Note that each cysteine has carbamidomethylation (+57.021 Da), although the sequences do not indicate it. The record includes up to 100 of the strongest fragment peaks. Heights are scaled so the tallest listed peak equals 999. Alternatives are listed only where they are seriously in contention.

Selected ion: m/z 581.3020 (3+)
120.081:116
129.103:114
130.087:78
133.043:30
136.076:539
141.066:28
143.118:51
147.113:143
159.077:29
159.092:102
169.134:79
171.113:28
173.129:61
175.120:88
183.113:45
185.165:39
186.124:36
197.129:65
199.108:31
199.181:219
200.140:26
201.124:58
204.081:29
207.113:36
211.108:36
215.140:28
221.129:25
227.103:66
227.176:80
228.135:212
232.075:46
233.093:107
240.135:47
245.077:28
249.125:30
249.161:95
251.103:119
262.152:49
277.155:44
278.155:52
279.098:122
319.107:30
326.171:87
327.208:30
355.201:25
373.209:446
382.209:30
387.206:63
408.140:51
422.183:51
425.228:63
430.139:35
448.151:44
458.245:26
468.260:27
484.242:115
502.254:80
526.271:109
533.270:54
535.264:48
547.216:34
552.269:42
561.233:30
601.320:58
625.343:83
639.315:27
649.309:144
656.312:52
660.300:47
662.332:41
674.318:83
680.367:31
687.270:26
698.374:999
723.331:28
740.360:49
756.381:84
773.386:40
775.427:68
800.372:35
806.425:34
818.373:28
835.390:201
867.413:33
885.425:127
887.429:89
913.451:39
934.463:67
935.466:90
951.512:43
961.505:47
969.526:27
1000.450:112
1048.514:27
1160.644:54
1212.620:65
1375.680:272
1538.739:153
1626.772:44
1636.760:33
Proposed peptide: IICASEVGTIPVEPEK
Confidence: high, 99%
Mods: only the fixed ones
Elemental formula: C76H128N18O26S
Intensity explained: 36%
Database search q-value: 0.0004
Protein: Glutamate synthase [NADH] (SMACR_02431, A0A8S8ZNE8)
Location: 430-445
Protein's organism: Sordaria macrospora
Observed mass: 1740.884 Da
Stretches of unproven order: S5-E6, G8-I10, P14-E15
What each peak is:
y1-18 129.103
y1-17 130.087
Imm-C(cam) 133.043
y1 147.113
a2 199.181
b2 227.176
internal CAS 319.107
internal PVE 326.171
y3-18 355.201
y3 373.209
b3 387.206
internal CASE 448.151
b4 458.245
y4-18 484.242
y4 502.254
internal PVEPE 552.269
y5 601.320
b6-18 656.312
b6 674.318
y6-18 680.367
y6 698.374
b7 773.386
b9-18 913.451
y9-18 951.512
y9 969.526

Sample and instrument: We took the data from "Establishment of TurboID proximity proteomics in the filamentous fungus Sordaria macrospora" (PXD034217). Organism: Sordaria macrospora. The sample: material: mycelium; medium: Sordaria Westergaard's medium with 50 nM biotin and 40 mg/L arginine; time: 4 days growth; treatment: biotin boost 10 µM, 30 min; extract: biotin affinity purification (Strep-Tactin). Enzyme: trypsin. The measurements were made on Q Exactive HF. Fragments with a clear isotope pattern were recalculated as singly charged ions.